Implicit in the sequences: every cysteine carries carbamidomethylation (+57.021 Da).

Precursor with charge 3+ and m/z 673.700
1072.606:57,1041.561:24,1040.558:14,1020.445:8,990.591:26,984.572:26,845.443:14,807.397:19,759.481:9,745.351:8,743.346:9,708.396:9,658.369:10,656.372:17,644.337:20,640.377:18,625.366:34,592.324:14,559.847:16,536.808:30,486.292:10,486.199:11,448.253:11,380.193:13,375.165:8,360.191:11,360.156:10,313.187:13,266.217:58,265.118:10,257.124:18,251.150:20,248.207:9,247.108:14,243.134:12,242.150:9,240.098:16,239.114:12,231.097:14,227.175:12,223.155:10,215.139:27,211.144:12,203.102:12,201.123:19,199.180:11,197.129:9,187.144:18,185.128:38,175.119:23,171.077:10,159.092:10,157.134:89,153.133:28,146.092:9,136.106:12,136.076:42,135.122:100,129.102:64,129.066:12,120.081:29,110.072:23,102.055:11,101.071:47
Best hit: ALQQYTLEPSEK[Label:13C(6)]PFDLK[Label:13C(6)]
Certainty: secure, 99%
Alternative assignments: none in contention
PTMs: a heavy SILAC label on K12 and a heavy SILAC label on K17 | Calculated mass: 2018.0763 Da | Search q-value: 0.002 | Source protein: Coatomer subunit gamma-1 (Copg1, Q9QZE5) | Organism: Mus musculus
Interpreted peaks: 101.071 -> Imm-Q, 102.055 -> Imm-E, 120.081 -> Imm-F, 135.122 -> y1-18, 136.076 -> Imm-Y, 136.106 -> y1-17, 153.133 -> y1, 157.134 -> a2, 185.128 -> b2, 248.207 -> y2-18, 266.217 -> y2, 313.187 -> b3, 360.156 -> int(PFD), 448.253 -> int(PSEK[Label:13C(6)]), 536.808 -> y9(2+), 592.324 -> y10-18(2+), 625.366 -> y5, 708.396 -> y12(2+), 759.481 -> y6, 845.443 -> y14-17(2+), 1072.606 -> y9

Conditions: The origin of the sample is Mus musculus. Sample conditions: treatment: pulsed SILAC heavy lysine diet. Protease: trypsin. Peptides were fragmented with HCD.